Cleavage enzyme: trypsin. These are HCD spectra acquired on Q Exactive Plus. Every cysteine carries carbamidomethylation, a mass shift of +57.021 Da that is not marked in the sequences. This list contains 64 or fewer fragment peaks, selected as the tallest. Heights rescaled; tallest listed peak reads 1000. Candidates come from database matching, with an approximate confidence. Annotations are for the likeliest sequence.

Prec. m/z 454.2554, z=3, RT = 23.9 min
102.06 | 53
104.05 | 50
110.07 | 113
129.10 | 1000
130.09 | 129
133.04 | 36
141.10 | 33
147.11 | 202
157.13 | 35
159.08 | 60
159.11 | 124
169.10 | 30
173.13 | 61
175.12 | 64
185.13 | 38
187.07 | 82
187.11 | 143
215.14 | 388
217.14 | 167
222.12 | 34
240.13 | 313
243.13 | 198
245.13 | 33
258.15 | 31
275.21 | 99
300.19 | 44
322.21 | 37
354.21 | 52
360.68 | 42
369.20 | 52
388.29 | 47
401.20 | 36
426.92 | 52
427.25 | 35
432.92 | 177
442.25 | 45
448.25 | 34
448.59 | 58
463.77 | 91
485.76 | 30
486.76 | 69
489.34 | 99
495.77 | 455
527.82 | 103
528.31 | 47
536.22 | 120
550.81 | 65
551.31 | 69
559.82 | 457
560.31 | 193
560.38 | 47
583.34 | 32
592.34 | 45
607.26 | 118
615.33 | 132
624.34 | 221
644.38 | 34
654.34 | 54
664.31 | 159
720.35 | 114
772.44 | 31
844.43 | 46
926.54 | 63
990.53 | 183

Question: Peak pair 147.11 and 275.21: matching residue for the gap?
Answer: The two peaks differ by 128.10; this matches lysine (K), residue mass 128.09.

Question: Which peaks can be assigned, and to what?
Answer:
- imm. E, 102.06
- imm. M, 104.05
- y1-H2O, 129.10
- y1-NH3, 130.09
- int. PA-CO, 141.10
- y1, 147.11
- int. AD-CO, 159.08
- int. PA, 169.10
- int. AD, 187.07
- a2, 215.14
- int. EK-H2O, 240.13
- b2, 243.13
- int. EK, 258.15
- y2, 275.21
- y6-CH4SO^2+, 322.21
- y6^2+, 354.21
- y3, 388.29
- b7^2+, 401.20
- precursor-CH4SO^3+, 432.92
- precursor-H2O^3+, 448.25
- y9-CH4SO^2+, 463.77
- y9-H2O^2+, 486.76
- y4, 489.34
- y9^2+, 495.77
- y10-CH4SO^2+, 527.82
- y10-H2O^2+, 550.81
- y10-H2O^2+ M+1, 551.31
- y10^2+, 559.82
- y11-CH4SO^2+, 592.34
- y11-H2O^2+, 615.33
- y11^2+, 624.34
- b6, 654.34
- y9-CH4SO, 926.54
- y9, 990.53

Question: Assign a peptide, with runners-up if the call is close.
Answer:
1. LEKPADM(+15.99)ATIKK | near certain, 99%

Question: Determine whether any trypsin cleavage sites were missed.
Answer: The chain stayed uncut after K11, which makes 1.

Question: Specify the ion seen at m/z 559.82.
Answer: m/z: 559.82 | Ion: y10^2+ | Description: the last 10 residues (KPADMATIKK), charge 2+